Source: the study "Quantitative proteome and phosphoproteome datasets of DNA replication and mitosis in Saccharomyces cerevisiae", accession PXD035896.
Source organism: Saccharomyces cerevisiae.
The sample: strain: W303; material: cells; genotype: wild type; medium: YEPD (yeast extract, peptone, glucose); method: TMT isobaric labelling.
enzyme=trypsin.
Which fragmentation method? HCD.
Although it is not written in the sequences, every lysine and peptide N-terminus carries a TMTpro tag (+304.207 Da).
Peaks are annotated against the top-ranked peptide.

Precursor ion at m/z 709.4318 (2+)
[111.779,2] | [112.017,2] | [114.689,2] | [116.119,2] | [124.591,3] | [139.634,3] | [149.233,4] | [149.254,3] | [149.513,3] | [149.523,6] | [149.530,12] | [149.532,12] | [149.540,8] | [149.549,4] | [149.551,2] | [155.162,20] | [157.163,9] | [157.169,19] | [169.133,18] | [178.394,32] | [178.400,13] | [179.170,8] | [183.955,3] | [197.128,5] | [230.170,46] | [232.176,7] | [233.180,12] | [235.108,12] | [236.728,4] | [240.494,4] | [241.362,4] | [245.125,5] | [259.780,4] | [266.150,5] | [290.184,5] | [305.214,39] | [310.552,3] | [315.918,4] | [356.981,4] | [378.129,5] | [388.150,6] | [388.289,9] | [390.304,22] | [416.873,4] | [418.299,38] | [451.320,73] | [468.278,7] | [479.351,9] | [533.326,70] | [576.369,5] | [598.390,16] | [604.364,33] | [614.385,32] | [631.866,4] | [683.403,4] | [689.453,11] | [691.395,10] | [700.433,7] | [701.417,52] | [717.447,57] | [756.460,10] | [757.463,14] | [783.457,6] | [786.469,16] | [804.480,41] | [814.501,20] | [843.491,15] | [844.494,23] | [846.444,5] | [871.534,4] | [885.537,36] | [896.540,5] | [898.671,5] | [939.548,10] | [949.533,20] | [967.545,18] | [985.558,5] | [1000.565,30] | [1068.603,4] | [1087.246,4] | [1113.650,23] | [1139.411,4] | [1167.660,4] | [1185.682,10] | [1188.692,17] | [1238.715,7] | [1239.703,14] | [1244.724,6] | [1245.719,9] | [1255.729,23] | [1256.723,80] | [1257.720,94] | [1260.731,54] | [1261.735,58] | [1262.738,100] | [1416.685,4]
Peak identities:
451.320 y1 +K
614.385 y2 +Y
701.417 y3 +S
814.501 y4 +L
885.537 y5 +A
1000.565 y6 +D
418.299 b1 +I
533.326 b2 +D
604.364 b3 +A
717.447 b4 +L
804.480 b5 +S
967.545 b6 +Y
683.403 y3-H2O
786.469 b5-H2O
949.533 b6-H2O
390.304 a1
576.369 a3
689.453 a4
939.548 a6
700.433 parent-H2O(2+)
305.214 tag ion
Assignment: IDALSYK
How sure: firm
PTMs: only the fixed ones
Calculated monoisotopic mass: 1416.8474 Da
Precursor error: +1.2 ppm
Explained intensity: 39%
Backbone bonds with an ion: 6 of 6
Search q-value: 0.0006
Protein: Actin cytoskeleton-regulatory complex protein PAN1 (PAN1, P32521)
Taxon: Saccharomyces cerevisiae
Observed mass: 1416.849 Da